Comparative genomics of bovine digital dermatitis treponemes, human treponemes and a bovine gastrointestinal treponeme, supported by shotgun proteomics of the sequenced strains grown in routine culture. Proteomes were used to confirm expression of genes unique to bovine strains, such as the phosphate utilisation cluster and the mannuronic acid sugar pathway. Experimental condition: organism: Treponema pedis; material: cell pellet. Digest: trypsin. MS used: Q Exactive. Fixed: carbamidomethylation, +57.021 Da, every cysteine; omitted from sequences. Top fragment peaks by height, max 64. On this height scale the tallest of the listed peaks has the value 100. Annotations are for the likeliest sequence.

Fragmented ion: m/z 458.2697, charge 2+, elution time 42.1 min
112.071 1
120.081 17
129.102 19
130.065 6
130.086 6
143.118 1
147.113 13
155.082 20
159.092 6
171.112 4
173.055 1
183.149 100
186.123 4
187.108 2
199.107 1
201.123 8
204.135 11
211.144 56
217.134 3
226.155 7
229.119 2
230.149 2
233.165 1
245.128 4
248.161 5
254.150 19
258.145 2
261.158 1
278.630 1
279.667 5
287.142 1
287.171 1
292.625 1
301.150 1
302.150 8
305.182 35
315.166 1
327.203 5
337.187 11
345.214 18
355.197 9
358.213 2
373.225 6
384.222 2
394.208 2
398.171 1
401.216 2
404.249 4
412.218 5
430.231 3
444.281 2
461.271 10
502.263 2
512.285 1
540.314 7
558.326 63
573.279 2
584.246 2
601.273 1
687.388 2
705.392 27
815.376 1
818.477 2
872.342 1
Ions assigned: 147.113 y1, 204.135 y2, 305.182 y3, 404.249 y4, 461.271 y5, 558.326 y6, 279.667 y6(2+), 705.392 y7, 818.477 y8, 211.144 b2, 358.213 b3, 512.285 b5, 129.102 y1-18, 130.086 y1-17, 186.123 y2-18, 187.108 y2-17, 287.171 y3-18, 540.314 y6-18, 687.388 y7-18, 183.149 a2, 155.082 PG internal, 201.123 VT internal, 217.134 FP-28 internal, 233.165 LF-28 internal, 245.128 FP internal, 254.150 PGV internal, 258.145 GVT internal, 261.158 LF internal, 302.150 FPG internal, 315.166 GVTG internal, 355.197 PGVT internal, 401.216 FPGV internal, 412.218 PGVTG internal, 120.081 imm. F
Putative peptide: PLFPGVTGK (0.99)
Calculated monoisotopic mass: 914.5226 Da
Share of listed intensity explained: 82%
Precursor neutral mass: 914.525 Da
Residues the ladder does not order: none